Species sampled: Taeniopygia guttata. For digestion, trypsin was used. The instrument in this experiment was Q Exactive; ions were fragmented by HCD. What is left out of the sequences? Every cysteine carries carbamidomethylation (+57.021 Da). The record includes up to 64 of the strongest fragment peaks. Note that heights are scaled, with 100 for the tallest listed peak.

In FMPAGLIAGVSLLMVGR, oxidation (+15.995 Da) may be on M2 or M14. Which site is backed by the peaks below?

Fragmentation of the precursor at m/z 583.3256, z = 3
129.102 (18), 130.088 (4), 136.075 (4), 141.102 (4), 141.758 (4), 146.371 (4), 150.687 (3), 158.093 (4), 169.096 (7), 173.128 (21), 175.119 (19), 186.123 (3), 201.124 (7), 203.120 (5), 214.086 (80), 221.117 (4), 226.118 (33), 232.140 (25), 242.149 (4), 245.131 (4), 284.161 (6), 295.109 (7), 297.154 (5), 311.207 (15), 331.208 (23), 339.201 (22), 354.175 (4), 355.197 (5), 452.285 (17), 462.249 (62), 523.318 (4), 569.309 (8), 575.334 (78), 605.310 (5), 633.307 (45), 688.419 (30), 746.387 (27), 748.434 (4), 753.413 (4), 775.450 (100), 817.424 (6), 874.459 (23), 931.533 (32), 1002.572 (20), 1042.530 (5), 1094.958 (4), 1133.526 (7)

M2 bears the modification, and the peptide is FM[+15.9949]PAGLIAGVSLLMVGR. Localization to M2 is in line with y4 at 462.249, y5 at 575.334 and y7 at 775.450; localization to M14 is not.

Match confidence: very strong, 99%
Interpreted peaks: 175.119 (y1), 232.140 (y2), 331.208 (y3), 462.249 (y4), 575.334 (y5), 688.419 (y6), 775.450 (y7), 931.533 (y9), 1002.572 (y10), 295.109 (b2), 633.307 (b6), 746.387 (b7), 817.424 (b8), 874.459 (b9), 158.093 (y1-NH3), 569.309 (b6-CH4SO), 1042.530 (b11-H2O), 605.310 (a6), 141.102 (int PA-CO), 169.096 (int PA), 173.128 (int SL-CO), 201.124 (int SL), 226.118 (int PAG), 242.149 (int AGL), 245.131 (int LM), 339.201 (int PAGL), 452.285 (int PAGLI)